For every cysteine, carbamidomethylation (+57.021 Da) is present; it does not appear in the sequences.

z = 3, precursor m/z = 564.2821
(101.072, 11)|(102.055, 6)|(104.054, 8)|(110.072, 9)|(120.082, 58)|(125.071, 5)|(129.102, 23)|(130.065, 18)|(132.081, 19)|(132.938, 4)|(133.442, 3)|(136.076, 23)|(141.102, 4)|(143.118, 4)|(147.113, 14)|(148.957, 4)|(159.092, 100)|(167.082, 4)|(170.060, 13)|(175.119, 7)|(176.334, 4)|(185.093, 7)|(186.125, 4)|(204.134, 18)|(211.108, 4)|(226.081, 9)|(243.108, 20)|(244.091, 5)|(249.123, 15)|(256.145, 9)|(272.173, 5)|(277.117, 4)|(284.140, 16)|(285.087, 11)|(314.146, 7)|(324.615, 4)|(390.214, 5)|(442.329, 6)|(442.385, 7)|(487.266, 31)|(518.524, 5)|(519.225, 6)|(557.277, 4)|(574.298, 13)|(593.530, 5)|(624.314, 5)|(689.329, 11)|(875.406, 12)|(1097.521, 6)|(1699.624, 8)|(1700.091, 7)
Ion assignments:
- y1+, 147.113
- y2+, 204.134
- y3+, 390.214
- y4+, 487.266
- y5+, 574.298
- y6+, 689.329
- y7+, 875.406
- b2+, 277.117
- b4+, 519.225
- y1-H2O+, 129.102
- y2-H2O+, 186.125
- y5-NH3+, 557.277
- a2+, 249.123
- internal-SP-H2O, 167.082
- internal-SP, 185.093
- internal-EN-H2O, 226.081
- internal-NQ, 243.108
- internal-EN, 244.091
- internal-PW-CO, 256.145
- internal-PW, 284.140
- internal-NQA, 314.146
- imm(Q), 101.072
- imm(E), 102.055
- imm(F), 120.082
- imm(W), 159.092
Top hit: FENQALLWDSPWGK
Estimated confidence: almost certain, 99%
PTMs: none

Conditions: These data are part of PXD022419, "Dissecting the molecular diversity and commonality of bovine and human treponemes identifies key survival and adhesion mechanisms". Sample conditions: material: cell pellet. Protease used: trypsin. Tandem mass spectra were obtained on Q Exactive.